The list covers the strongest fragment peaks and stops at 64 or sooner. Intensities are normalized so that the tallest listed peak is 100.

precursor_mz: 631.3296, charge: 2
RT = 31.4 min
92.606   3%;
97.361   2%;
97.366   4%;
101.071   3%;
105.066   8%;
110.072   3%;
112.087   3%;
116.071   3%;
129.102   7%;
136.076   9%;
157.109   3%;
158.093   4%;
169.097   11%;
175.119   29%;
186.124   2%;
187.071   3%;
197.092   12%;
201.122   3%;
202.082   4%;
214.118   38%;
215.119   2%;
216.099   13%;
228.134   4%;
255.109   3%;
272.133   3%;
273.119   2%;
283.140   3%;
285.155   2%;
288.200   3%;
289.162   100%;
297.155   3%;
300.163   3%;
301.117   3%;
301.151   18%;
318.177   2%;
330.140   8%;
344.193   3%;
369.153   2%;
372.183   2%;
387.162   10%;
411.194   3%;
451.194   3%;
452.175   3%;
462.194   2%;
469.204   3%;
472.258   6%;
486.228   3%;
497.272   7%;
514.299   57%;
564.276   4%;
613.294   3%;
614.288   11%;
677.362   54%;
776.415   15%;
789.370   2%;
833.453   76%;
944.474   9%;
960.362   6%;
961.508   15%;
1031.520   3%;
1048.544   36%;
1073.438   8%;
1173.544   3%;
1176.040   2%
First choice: VNSQGVYPIER (high)
Modifications: none
Molecular formula: C55H88N16O18
Calculated monoisotopic mass: 1260.6463 Da
Backbone bonds with an ion: 7 of 10
Neutral mass: 1260.645 Da
Annotation: y7 at 833.453; y4 at 514.299; y5 at 677.362; b2 at 214.118; y9 at 1048.544; y1 at 175.119; b3 at 301.151; y8 at 961.508; internal-SQ at 216.099; b2-NH3 at 197.092; internal-NSQG at 387.162; Y immonium at 136.076; y8-NH3 at 944.474; internal-NSQ at 330.140; y4-NH3 at 497.272; y8-H2O 2+ at 472.258; y1-NH3 at 158.093; internal-NS at 202.082; y9-NH3 at 1031.520; y1-H2O at 157.109; b5-NH3 at 469.204; b5 at 486.228; b3-H2O at 283.140; Q immonium at 101.071; internal-SQG-H2O at 255.109; R-NH3 immonium at 112.087; b4-H2O at 411.194; a2 at 186.124; internal-SQG at 273.119; b2 M+1 at 215.119; internal-QGV at 285.155

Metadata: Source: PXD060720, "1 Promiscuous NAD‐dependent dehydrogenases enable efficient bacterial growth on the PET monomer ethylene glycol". The sample analysed here came from Paracoccus denitrificans SD1. Sample details: material: cells. Digestion: trypsin. Note that the data were acquired on Orbitrap Exploris 480 with HCD fragmentation.